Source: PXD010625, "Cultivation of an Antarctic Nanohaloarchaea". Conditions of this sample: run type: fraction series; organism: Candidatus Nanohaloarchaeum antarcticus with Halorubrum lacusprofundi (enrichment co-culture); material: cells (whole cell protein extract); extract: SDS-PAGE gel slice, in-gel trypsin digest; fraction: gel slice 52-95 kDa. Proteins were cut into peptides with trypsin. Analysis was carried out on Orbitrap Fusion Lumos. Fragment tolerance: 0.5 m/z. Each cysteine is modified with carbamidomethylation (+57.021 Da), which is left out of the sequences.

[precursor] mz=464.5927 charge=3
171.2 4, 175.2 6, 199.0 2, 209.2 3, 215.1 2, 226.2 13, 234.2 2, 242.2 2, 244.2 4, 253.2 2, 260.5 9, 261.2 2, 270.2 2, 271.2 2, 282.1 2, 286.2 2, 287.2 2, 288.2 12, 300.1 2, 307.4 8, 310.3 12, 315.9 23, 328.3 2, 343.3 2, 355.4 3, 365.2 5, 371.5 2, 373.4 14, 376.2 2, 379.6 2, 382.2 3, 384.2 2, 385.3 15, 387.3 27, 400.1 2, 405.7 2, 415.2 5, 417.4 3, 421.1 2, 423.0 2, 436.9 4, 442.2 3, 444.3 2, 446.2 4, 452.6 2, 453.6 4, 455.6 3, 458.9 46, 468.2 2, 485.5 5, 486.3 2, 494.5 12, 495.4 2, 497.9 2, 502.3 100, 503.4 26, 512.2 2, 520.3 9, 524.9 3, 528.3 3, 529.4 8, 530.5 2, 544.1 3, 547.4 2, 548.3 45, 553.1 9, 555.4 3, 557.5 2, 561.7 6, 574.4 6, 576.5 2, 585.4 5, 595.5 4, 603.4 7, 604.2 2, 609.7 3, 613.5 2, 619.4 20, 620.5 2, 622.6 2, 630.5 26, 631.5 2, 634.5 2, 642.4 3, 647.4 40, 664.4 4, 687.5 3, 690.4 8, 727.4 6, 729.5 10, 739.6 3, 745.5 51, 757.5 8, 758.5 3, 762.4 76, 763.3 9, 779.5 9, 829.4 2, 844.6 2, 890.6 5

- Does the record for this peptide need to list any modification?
  No modifications to list.

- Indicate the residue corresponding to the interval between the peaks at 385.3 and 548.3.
  A difference of 163.0 is observed; it matches tyrosine (Y), residue mass 163.1.

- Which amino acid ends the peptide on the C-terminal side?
  Arginine, symbol R.

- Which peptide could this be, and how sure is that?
  LRDYVDKDVLR (prob. 99%)

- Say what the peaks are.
  175.2,y1
288.2,y2
387.3,y3
502.3,y4
630.5,y5
315.9,y5++
745.5,y6
373.4,y6++
385.3,b3
548.3,b4
647.4,b5
762.4,b6
890.6,b7
271.2,y2-NH3
253.2,b2-NH3
494.5,b8-H2O++
520.3,a4
553.1,b9++ or y9-H2O++
458.9,prec-H2O+++
631.5,y5 isotope
763.3,b6 isotope

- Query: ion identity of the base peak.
  m/z 502.3 corresponds to y4, i.e. the last 4 residues (DVLR), charge 1+.

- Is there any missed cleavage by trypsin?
  2, on the C-terminal side of R2 and K7.

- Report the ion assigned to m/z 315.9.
  Peak m/z 315.9 -> y5++: the last 5 residues (KDVLR), charge 2+.